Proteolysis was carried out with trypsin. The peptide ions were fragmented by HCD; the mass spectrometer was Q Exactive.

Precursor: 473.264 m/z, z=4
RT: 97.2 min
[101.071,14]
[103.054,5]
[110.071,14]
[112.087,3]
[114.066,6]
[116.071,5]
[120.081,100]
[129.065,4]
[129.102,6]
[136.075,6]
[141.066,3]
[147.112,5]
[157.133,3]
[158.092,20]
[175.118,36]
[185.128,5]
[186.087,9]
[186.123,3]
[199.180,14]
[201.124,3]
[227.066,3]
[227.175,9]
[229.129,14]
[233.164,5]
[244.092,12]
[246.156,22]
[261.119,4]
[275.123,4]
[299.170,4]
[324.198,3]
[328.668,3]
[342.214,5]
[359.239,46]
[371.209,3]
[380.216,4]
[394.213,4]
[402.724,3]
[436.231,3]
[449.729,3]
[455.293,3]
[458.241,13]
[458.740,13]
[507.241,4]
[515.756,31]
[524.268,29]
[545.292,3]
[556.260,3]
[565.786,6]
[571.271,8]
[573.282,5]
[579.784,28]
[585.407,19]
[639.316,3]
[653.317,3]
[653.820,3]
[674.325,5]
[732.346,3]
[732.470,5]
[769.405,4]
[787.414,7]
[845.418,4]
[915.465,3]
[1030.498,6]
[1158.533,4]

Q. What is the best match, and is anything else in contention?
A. NALHHTIQDQFLLLAR
Confidence: very strong
Runners-up: none

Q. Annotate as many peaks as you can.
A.
175.118 → y1
246.156 → y2
359.239 → y3
585.407 → y5
732.470 → y6
186.087 → b2
299.170 → b3
436.231 → b4
573.282 → b5
787.414 → b7
394.213 → b7^2
458.241 → b8^2
1030.498 → b9
515.756 → b9^2
579.784 → b10^2
653.317 → b11^2
229.129 → y2-17
342.214 → y3-17
455.293 → y4-17
556.260 → b5-17
328.668 → b6-18^2
769.405 → b7-18
449.729 → b8-17^2
507.241 → b9-17^2
571.271 → b10-17^2
158.092 → a2
545.292 → a5
157.133 → int(AL-28)
185.128 → int(AL)
199.180 → int(LL-28)
227.175 → int(LL)
244.092 → int(QD)
275.123 → int(HH)
101.071 → Q immonium
110.071 → H immonium
112.087 → R-17 immonium
120.081 → F immonium
458.740 → b8^2 iso1
653.820 → b11^2 iso1

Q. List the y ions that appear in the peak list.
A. y1, y2, y3, y5 and y6.

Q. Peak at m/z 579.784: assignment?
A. The identity of the m/z 579.784 peak is b10^2: the first 10 residues (NALHHTIQDQ), charge 2+.

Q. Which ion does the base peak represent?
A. The peak at m/z 120.081 comes from F immonium, that is, the immonium ion of phenylalanine.

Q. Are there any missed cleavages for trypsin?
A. It has none.